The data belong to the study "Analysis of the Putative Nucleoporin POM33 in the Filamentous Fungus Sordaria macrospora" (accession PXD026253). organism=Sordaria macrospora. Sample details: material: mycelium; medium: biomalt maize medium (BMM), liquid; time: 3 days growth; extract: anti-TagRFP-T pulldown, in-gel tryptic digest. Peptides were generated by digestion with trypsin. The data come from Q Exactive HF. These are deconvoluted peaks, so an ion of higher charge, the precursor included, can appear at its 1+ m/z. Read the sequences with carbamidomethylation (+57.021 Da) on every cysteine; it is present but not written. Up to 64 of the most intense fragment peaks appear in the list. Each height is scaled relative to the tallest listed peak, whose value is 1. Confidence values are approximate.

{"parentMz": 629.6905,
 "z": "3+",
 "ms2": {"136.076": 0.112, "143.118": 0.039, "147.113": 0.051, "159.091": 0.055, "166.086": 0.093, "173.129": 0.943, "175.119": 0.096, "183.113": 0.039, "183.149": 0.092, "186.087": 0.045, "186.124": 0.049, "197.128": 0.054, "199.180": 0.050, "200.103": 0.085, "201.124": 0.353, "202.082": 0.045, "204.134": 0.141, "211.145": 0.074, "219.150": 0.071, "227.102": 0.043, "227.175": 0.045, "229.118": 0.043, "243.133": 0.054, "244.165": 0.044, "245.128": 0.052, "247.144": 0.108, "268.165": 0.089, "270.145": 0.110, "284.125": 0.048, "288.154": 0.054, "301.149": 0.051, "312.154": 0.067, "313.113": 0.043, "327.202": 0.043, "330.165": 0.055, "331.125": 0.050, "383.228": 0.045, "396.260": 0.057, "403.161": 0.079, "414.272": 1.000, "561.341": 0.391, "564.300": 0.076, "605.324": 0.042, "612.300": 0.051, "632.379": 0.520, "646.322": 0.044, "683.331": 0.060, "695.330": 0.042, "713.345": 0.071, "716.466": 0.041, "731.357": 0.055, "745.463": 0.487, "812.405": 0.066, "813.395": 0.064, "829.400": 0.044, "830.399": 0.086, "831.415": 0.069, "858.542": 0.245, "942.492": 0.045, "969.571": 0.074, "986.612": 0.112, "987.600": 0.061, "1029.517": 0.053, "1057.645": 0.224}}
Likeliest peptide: SISIESNVAQLLAFPLGK
Probability: 0.99
Mods: none
Molecular formula: C86H143N21O26
Monoisotopic mass: 1886.0513 Da
Error: -0.9 ppm
Explained intensity: 79%
Backbone bonds with an ion: 12 of 17
Neutral mass: 1886.050 Da
Matched peaks:
- y1, 147.113
- a2, 173.129
- b2-H2O, 183.113
- int PL-CO, 183.149
- y2-H2O, 186.124
- int LL-CO, 199.180
- int AQ, 200.103
- b2, 201.124
- int SN, 202.082
- y2, 204.134
- int PL, 211.145
- int LL, 227.175
- int IE, 243.133
- int FP, 245.128
- int PLG, 268.165
- b3-H2O, 270.145
- b3, 288.154
- int SNV, 301.149
- int SIE-H2O, 312.154
- int ESN-H2O, 313.113
- int SIE, 330.165
- int ESN, 331.125
- b4-H2O, 383.228
- y4-H2O, 396.260
- y4, 414.272
- y5, 561.341
- y6, 632.379
- b7-H2O, 713.345
- b7, 731.357
- y7, 745.463
- b8-H2O, 812.405
- b8-NH3, 813.395
- y8, 858.542
- y9-NH3, 969.571
- y9, 986.612
- b10, 1029.517
- y10, 1057.645